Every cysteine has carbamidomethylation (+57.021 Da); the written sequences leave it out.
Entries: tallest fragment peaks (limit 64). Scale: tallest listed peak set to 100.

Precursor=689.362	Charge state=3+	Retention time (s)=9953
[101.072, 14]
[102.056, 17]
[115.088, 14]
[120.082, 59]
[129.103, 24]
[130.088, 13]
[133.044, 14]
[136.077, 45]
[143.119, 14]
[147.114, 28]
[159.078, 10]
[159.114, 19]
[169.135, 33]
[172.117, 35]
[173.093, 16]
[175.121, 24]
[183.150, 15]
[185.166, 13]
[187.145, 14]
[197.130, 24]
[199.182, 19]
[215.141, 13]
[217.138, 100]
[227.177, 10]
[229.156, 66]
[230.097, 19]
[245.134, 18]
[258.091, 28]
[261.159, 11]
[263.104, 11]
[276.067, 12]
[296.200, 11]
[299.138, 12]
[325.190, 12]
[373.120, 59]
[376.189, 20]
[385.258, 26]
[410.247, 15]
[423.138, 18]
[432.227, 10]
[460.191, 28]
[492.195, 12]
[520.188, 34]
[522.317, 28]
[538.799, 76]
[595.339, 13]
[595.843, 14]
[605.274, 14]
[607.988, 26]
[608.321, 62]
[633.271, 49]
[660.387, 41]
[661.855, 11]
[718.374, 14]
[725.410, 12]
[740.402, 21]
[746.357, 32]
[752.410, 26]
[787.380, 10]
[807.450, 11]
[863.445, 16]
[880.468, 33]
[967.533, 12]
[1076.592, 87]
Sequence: MIPCDFLIPVQTQ[Deamidated]HPIR - secure
Modified residues: deamidation on Q13 | Theoretical neutral mass: 2065.0489 Da | Explained intensity: 50% | Source protein: Glucose-6-phosphate isomerase (GPI, P06744) | Location: 401-417 | Species: Homo sapiens
Ion assignments: 175.121 is y1; 385.258 is y3; 522.317 is y4; 752.410 is y6; 880.468 is y7; 1076.592 is y9; 538.799 is y9++; 595.339 is y10++; 607.988 is y15+++; 245.134 is b2; 863.445 is y7-NH3; 432.227 is y7-NH3++; 217.138 is a2; 325.190 is PVQ internal; 373.120 is PCD internal; 376.189 is DFL internal; 423.138 is CDF internal; 520.188 is PCDF internal; 633.271 is PCDFL internal; 746.357 is PCDFLI internal; 101.072 is immonium Q; 120.082 is immonium F; 133.044 is immonium C(cam); 595.843 is y10++ isotope

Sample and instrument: Species: Homo sapiens. Experimental condition: method: Q Exactive, LC-MS/MS. Protein digestion was performed with trypsin. Fragmentation was carried out by HCD.